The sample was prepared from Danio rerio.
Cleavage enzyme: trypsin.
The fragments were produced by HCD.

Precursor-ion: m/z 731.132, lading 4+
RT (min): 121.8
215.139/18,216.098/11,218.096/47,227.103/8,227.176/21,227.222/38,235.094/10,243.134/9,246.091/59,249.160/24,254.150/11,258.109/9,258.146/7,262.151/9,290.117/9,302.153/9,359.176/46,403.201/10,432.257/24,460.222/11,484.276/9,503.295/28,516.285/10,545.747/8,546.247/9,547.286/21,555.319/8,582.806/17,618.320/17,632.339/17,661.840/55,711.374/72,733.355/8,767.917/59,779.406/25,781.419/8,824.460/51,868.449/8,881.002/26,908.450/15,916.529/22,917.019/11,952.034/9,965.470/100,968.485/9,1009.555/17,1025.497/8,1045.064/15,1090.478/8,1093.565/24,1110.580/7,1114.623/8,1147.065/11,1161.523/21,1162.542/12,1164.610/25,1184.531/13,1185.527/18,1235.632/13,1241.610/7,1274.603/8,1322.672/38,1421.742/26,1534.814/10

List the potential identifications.
NMITGTSQADAALLIVSAAKGEFEAGISR (almost certain, 99%)

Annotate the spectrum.
IT internal 215.139 | SQ internal 216.098 | a2 218.096 | LL internal 227.176 | b2 246.091 | ADA internal 258.109 | VSA internal 258.146 | y2 262.151 | b3 359.176 | MITG internal 403.201 | y4 432.257 | b4 460.222 | y5 503.295 | y10++ 547.286 | y11++ 582.806 | y12++ 618.320 | y6 632.339 | y13++ 661.840 | y14++ 711.374 | y15++ 767.917 | y7 779.406 | y16++ 824.460 | y17++ 881.002 | y8 908.450 | y19++ 952.034 | y9 965.470 | y20++ 1009.555 | y21++ 1045.064 | b11 1090.478 | y10 1093.565 | b12 1161.523 | y11 1164.610 | y12 1235.632 | b13 1274.603 | y13 1322.672 | y14 1421.742 | y15 1534.814

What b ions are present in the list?
b2, b3, b4, b11, b12 and b13.

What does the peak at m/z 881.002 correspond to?
You are looking at y17++ at m/z 881.002, which corresponds to the last 17 residues (LLIVSAAKGEFEAGISR), charge 2+.